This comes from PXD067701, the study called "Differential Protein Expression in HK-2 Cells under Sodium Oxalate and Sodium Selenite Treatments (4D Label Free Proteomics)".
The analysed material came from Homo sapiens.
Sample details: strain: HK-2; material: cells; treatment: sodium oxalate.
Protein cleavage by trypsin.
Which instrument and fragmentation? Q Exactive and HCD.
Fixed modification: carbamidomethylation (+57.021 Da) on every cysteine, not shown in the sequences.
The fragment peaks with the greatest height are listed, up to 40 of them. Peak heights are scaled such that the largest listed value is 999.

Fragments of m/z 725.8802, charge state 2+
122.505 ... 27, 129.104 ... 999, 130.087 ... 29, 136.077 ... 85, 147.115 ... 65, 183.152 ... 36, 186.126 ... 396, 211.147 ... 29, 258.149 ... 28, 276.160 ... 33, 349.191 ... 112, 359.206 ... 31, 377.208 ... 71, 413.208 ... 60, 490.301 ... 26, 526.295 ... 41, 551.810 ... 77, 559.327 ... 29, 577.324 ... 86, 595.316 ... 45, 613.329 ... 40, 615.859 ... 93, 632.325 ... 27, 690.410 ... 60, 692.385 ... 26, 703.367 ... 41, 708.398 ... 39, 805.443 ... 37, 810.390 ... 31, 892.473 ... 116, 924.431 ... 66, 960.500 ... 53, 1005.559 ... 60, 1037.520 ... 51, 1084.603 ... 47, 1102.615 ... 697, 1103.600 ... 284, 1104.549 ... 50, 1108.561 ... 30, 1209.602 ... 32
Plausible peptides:
- AAVTALNSESNFAR - tentative
- YHGRGRFGIMEK - speculative
The fragments do not clearly separate these candidates.
Peak labels (best match): y7 at 810.390; y8 at 924.431; y9 at 1037.520; y11 at 1209.602